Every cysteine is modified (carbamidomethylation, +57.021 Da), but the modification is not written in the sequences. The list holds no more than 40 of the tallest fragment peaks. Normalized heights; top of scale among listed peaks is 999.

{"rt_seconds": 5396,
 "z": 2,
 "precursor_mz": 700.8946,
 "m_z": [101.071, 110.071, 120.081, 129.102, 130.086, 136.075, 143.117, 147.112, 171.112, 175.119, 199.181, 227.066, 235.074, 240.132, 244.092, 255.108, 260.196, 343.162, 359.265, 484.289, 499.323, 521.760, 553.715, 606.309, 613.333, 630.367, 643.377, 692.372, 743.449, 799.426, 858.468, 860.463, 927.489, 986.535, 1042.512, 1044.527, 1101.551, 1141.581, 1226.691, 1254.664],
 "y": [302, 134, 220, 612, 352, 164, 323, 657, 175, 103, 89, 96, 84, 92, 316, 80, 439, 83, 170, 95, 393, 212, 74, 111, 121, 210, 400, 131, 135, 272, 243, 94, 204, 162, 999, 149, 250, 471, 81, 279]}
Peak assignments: {"y1 +K": 147.112, "y2 +L": 260.196, "y3 +V": 359.265, "y11 2+": 643.377, "b4": 484.289, "b5 +E": 613.333, "b7 +SV": 799.426, "b8 +Q": 927.489, "b9 +D": 1042.512, "b9 2+": 521.760, "b10 +V": 1141.581, "b11 +L": 1254.664, "y1-H2O": 129.102, "y1-NH3": 130.086, "b2-NH3": 255.108, "p-NH3 2+": 692.372, "int. QD": 244.092, "int. VQD": 343.162, "imm(Q)": 101.071}
Candidate sequences:
  DRLVESVQDVLK - 0.90
Modified residues: none
Bond coverage: 8 of 11
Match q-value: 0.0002
From protein: Beta sliding clamp (BATR1942_18620, A0ABM5M3C4)
Location: 8-19
Organism: Bacillus atrophaeus

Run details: Taxon: Bacillus atrophaeus ATCC 9372. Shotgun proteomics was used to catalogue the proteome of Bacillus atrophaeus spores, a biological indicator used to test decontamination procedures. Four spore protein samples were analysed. The enzyme used for digestion was trypsin. Run on Q Exactive HF.